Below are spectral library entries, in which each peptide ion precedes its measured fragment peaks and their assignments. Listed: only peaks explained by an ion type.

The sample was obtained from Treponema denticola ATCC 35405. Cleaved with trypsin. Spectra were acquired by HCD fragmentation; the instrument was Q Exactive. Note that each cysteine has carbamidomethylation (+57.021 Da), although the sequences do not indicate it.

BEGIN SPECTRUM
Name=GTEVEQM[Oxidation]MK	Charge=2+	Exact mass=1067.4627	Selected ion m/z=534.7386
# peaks
129.102  1.00 (y1-H2O) | 130.086  0.43 (y1-NH3) | 131.081  0.38 (a2) | 141.066  0.73 (b2-H2O) | 147.113  0.49 (y1) | 159.076  0.30 (b2) | 270.108  0.46 (b3-H2O) | 278.153  0.21 (y2)
288.119  0.12 (b3) | 357.178  0.09 (int. VEQ) | 361.190  0.23 (y3-CH4SO) | 425.188  0.23 (y3) | 489.248  0.13 (y4-CH4SO) | 553.246  0.11 (y4) | 618.290  0.38 (y5-CH4SO) | 664.278  0.15 (y5-H2O)
682.290  0.30 (y5) | 717.358  0.35 (y6-CH4SO) | 781.354  0.13 (y6) | 846.401  0.16 (y7-CH4SO)
END SPECTRUM
Probability correct: 0.95

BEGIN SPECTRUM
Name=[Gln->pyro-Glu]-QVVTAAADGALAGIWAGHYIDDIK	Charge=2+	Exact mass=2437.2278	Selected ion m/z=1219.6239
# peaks
129.102  0.09 (y1-H2O) | 130.086  0.08 (y1-NH3) | 147.113  0.15 (y1) | 173.092  0.07 (int. TA) | 183.113  0.11 (a2) | 195.088  0.05 (int. GH) | 201.124  0.08 (int. VT) | 242.150  0.08 (int. GAL)
244.093  0.05 (int. ADG) | 244.129  0.09 (int. TAA) | 260.197  0.22 (y2) | 282.181  0.05 (a3) | 310.176  0.15 (b3) | 315.130  0.05 (int. AADG) | 329.146  0.04 (int. AAAD) | 358.149  0.07 (int. GHY)
375.224  0.06 (y3) | 393.214  0.92 (b4-H2O) | 411.224  0.35 (b4) | 464.251  1.00 (b5-H2O) | 482.261  0.56 (b5) | 490.252  0.10 (y4) | 507.208  0.05 (int. YIDD) | 535.289  0.04 (b6-H2O)
553.299  0.58 (b6) | 603.337  0.09 (y5) | 624.336  0.22 (b7) | 721.352  0.06 (b8-H2O) | 766.399  0.16 (y6) | 796.384  0.16 (b9) | 867.421  0.10 (b10) | 903.457  0.11 (y7)
960.479  0.21 (y8) | 1031.517  0.14 (y9) | 1217.597  0.19 (y10) | 1387.702  0.15 (y12) | 1458.741  0.13 (y13) | 1571.822  0.06 (y14) | 1699.886  0.06 (y16)
END SPECTRUM
Probability correct: 0.99

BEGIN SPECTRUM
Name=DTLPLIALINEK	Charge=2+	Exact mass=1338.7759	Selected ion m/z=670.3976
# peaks
129.102  0.17 (y1-H2O) | 130.087  0.08 (y1-NH3) | 147.113  0.14 (y1) | 157.134  0.04 (int. IA-CO) | 183.149  1.00 (int. LP-CO) | 185.129  0.14 (int. IA) | 189.087  0.29 (a2) | 199.072  0.44 (b2-H2O)
199.180  0.12 (int. LI-CO) | 211.144  0.86 (int. LP) | 216.098  0.05 (int. NE-CO) | 217.082  0.36 (b2) | 226.082  0.04 (int. NE-H2O) | 227.176  0.08 (int. LI) | 228.134  0.07 (int. IN) | 244.093  0.09 (int. NE)
258.145  0.11 (y2-H2O) | 276.155  0.11 (y2) | 298.213  0.23 (int. LIA) | 312.156  0.23 (b3-H2O) | 324.228  0.31 (int. LPL) | 330.165  0.04 (b3) | 357.177  0.07 (int. INE) | 373.172  0.17 (y3-NH3)
390.199  0.46 (y3) | 395.266  0.54 (int. PLIA) | 411.297  0.09 (int. LIAL) | 412.256  0.04 (int. ALIN) | 427.217  0.05 (b4) | 486.257  0.05 (y4-NH3) | 503.283  0.28 (y4) | 508.351  0.35 (int. PLIAL)
616.368  0.25 (y5) | 621.431  0.07 (int. PLIALI) | 687.405  0.48 (y6) | 800.488  0.46 (y7) | 913.572  0.16 (y8) | 1010.624  0.25 (y9)
END SPECTRUM
Probability correct: 0.99